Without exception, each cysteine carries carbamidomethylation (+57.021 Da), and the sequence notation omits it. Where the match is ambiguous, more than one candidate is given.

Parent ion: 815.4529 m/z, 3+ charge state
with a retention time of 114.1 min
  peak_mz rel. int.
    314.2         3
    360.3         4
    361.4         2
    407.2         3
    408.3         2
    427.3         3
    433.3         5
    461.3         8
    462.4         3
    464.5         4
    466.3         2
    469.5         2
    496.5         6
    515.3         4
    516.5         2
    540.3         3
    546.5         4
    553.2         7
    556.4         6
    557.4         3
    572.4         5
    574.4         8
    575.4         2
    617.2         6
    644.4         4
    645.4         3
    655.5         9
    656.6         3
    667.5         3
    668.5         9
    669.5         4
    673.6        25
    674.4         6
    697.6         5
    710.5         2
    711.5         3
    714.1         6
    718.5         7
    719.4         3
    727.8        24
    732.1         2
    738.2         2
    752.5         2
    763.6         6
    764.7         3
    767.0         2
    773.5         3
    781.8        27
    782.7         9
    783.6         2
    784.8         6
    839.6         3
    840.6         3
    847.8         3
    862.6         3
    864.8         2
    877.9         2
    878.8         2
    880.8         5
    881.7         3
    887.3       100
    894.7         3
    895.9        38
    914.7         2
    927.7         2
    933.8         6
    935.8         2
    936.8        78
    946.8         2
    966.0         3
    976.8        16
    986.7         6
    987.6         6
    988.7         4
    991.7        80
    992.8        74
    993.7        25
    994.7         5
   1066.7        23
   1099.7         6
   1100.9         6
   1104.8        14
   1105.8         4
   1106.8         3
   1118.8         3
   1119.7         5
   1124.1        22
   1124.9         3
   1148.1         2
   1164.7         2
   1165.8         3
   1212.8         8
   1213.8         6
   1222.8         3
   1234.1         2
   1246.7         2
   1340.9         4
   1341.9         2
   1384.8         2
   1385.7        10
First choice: TPDFIVPLTDLKIPSYEINIR - confident
Modifications: none
Elemental formula: C114H182N26O33
Bond coverage: 10 of 20
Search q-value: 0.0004
Protein: Apolipoprotein B (APOB, A0A8V0XV56)
Organism: Gallus gallus
Neutral mass: 2443.337 Da
Peak labels:
| m/z | ion |
|---|---|
| 644.4 | y5 |
| 894.7 | y7 |
| 991.7 | y8 |
| 1104.8 | y9 |
| 781.8 | y13^2 |
| 314.2 | b3 |
| 461.3 | b4 |
| 574.4 | b5 |
| 1099.7 | b10 |
| 1212.8 | b11 |
| 1340.9 | b12 |
| 727.8 | b13^2 |
| 655.5 | b6-H2O |
| 673.6 | b6 or y11^2 |
| 462.4 | b4+i |
| 575.4 | b5+i |
| 656.6 | b6-H2O+i |
| 1105.8 | y9+i |
| 1213.8 | b11+i |
| 1341.9 | b12+i |

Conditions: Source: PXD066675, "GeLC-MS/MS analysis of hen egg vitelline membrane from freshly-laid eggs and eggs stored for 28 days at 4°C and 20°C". Sample from Gallus gallus. The study asks how the proteome of the hen egg vitelline membrane changes during 28 days of egg storage at 4 °C and at 20 °C. Membranes from freshly laid eggs and from stored eggs were pooled (six pools of four eggs per condition) and analysed by label-free GeLC-MS/MS in technical triplicate. Cleavage enzyme: trypsin. Spectra from LTQ Orbitrap Velos. Low-resolution MS/MS; allow 0.5 m/z on fragment masses.